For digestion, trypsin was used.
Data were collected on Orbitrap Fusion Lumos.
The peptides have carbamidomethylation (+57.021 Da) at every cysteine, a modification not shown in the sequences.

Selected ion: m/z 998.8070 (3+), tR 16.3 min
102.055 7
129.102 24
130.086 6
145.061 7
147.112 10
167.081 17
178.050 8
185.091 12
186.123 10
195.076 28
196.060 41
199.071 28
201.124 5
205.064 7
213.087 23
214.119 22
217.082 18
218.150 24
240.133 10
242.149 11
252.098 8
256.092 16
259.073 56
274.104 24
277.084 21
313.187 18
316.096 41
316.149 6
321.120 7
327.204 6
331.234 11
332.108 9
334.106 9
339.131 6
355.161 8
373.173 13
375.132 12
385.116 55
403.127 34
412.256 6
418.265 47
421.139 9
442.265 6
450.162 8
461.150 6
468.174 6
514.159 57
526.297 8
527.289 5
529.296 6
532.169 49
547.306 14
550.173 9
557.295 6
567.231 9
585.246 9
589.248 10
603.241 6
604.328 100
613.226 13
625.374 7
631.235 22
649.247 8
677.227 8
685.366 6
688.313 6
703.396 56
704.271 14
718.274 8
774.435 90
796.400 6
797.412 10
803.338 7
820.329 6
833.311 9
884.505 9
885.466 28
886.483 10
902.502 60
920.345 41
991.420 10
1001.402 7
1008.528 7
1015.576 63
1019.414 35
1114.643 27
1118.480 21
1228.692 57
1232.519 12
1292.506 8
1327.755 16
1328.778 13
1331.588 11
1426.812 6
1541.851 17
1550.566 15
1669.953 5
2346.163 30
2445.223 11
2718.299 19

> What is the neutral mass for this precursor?
First m/z − 1.00728, then × 3: 2993.399 Da.

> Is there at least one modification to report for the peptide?
Yes, oxidation on M2.

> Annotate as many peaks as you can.
147.112 -> y1 | 218.150 -> y2 | 331.234 -> y3 | 418.265 -> y4 | 547.306 -> y5 | 604.328 -> y6 | 703.396 -> y7 | 774.435 -> y8 | 1015.576 -> y10 | 1114.643 -> y11 | 1228.692 -> y12 | 1327.755 -> y13 | 1426.812 -> y14 | 1541.851 -> y15 | 1669.953 -> y16 | 2346.163 -> y22 | 2445.223 -> y23 | 277.084 -> b2 | 334.106 -> b3 | 421.139 -> b4 | 649.247 -> b6 | 129.102 -> y1-18 | 130.086 -> y1-17 | 201.124 -> y2-17 | 529.296 -> y5-18 | 885.466 -> y9-17 | 213.087 -> b2-64 | 259.073 -> b2-18 | 316.096 -> b3-18 | 403.127 -> b4-18 | 532.169 -> b5-18 | 585.246 -> b6-64 | 631.235 -> b6-18 | 718.274 -> b7-18 | 1550.566 -> b14-18 | 102.055 -> a1 | 145.061 -> int(GS) | 186.123 -> int(VN-28) | 199.071 -> int(SE-18) | 205.064 -> int(M(ox)G) | 214.119 -> int(VN) | 217.082 -> int(SE) | 242.149 -> int(LQ) | 256.092 -> int(GSE-18) | 274.104 -> int(GSE) | 313.187 -> int(VVN) | 316.149 -> int(SEV) | 327.204 -> int(NVL) | 332.108 -> int(SED) | 355.161 -> int(EKD-18) | 373.173 -> int(EKD) | 412.256 -> int(VVNV) | 442.265 -> int(KDVV) | 461.150 -> int(EDSE)

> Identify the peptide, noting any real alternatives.
EM(ox)GSEVSEDSEEKDVVNVLQAVGESLAK (prob. 99%)